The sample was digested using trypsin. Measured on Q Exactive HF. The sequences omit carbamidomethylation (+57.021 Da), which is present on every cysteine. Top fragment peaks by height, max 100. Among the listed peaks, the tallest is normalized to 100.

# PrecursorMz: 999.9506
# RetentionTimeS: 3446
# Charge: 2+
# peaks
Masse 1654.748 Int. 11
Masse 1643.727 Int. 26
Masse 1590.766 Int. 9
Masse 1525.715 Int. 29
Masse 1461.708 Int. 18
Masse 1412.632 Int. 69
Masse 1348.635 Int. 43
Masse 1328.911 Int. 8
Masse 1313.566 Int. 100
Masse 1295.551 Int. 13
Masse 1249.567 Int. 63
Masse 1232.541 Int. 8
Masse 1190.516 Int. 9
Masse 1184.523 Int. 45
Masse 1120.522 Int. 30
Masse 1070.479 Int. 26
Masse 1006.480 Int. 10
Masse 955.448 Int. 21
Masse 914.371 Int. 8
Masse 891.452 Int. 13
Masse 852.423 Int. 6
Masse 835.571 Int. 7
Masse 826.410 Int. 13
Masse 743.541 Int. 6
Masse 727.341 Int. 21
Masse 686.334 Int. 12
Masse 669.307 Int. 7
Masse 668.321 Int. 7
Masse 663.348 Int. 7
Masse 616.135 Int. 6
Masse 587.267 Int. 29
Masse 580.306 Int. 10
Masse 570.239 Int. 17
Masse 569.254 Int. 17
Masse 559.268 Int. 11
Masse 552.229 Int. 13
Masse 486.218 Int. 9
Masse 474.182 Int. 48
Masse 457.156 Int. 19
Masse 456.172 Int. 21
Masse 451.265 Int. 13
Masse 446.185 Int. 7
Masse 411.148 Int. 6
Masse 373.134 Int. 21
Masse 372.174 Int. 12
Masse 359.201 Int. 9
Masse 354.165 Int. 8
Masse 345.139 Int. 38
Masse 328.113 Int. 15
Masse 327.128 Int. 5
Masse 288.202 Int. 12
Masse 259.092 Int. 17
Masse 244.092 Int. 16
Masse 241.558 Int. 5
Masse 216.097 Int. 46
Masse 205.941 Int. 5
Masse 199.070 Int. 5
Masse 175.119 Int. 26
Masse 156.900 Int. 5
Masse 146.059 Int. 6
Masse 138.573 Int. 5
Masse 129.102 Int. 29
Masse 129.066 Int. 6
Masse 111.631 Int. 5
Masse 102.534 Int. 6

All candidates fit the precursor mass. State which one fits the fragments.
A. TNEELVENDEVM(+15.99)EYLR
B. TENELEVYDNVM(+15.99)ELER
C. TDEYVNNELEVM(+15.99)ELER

Candidate A.

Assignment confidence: 99%
Assignments:
m/z 175.119: y1+
m/z 199.070: b2-NH3+
m/z 216.097: b2+
m/z 244.092: int. NE
m/z 259.092: int. EE
m/z 288.202: y2+
m/z 327.128: b3-H2O+
m/z 328.113: b3-NH3+
m/z 345.139: b3+
m/z 354.165: int. EEL-H2O
m/z 372.174: int. EEL
m/z 373.134: int. NEE
m/z 446.185: a4+
m/z 451.265: y3+
m/z 456.172: b4-H2O+
m/z 457.156: b4-NH3+
m/z 474.182: b4+
m/z 486.218: int. NEEL
m/z 559.268: a5+
m/z 569.254: b5-H2O+
m/z 570.239: b5-NH3+
m/z 580.306: y4+
m/z 587.267: b5+
m/z 663.348: y5-CH4SO+
m/z 668.321: b6-H2O+
m/z 669.307: b6-NH3+
m/z 686.334: b6+
m/z 727.341: y5+
m/z 826.410: y6+
m/z 891.452: y7-CH4SO+
m/z 955.448: y7+
m/z 1006.480: y8-CH4SO+
m/z 1070.479: y8+
m/z 1120.522: y9-CH4SO+
m/z 1184.523: y9+
m/z 1249.567: y10-CH4SO+
m/z 1295.551: y10-H2O+
m/z 1313.566: y10+
m/z 1348.635: y11-CH4SO+
m/z 1412.632: y11+
m/z 1525.715: y12+
m/z 1590.766: y13-CH4SO+
m/z 1654.748: y13+